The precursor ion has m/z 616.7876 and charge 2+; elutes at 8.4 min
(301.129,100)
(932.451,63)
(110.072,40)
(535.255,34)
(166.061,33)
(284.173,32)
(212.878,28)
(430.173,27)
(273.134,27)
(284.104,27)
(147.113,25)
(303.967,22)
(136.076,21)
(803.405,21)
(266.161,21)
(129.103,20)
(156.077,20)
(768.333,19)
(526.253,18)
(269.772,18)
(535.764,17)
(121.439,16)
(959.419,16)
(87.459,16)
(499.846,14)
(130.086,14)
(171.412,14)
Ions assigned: 147.113 [y(1)+]; 284.173 [y(2)+]; 803.405 [y(6)+]; 932.451 [y(7)+]; 535.255 [y(8)++]; 301.129 [b(2)+]; 430.173 [b(3)+]; 129.103 [y(1)-H2O+]; 130.086 [y(1)-NH3+]; 266.161 [y(2)-H2O+]; 526.253 [y(8)-H2O++]; 273.134 [a(2)+]; 110.072 [imm(H)]; 136.076 [imm(Y)]
Candidate sequences:
* YHEDFEKHK | 0.99
Molecular formula: C56H77N15O17; Calculated monoisotopic mass: 1231.5622 Da; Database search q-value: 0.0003; Observed mass: 1231.561 Da

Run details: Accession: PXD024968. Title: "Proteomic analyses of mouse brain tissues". Organism: Mus musculus. Proteins were proteolysed with trypsin. Mass spectrometer: Q Exactive HF. Fragmentation method: HCD.